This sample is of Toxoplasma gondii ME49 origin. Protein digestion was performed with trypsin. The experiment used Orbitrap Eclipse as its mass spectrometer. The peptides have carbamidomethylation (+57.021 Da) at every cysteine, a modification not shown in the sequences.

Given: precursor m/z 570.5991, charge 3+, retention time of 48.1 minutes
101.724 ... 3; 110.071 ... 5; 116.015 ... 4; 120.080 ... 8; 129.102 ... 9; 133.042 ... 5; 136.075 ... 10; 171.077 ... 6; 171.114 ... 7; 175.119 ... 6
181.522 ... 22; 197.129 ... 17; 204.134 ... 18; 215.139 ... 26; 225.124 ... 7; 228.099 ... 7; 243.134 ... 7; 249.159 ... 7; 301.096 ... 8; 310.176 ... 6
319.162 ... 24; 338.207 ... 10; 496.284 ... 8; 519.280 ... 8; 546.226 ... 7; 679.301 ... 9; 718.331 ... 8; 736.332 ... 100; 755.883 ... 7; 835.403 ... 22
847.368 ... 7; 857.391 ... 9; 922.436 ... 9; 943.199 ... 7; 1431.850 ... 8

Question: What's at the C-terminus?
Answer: Lysine (K)

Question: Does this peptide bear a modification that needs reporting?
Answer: No.

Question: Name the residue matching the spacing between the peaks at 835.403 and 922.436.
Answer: A gap of 87.033 fits serine (S), residue mass 87.032.

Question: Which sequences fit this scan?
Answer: EILGTCNSVGCTVDGK (prob. 0.99)

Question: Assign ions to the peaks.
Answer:
204.134 y2
319.162 y3
519.280 y5
679.301 y6
736.332 y7
835.403 y8
922.436 y9
243.134 b2
129.102 y1-H2O
718.331 y7-H2O
225.124 b2-H2O
338.207 b3-H2O
496.284 b5-H2O
857.391 b8-H2O
215.139 a2
171.114 internal-LG
133.042 Imm-C(cam)

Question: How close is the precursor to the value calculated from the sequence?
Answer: The theoretical m/z is 570.5993, which gives an error of -0.3 ppm.

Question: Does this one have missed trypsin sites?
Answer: No.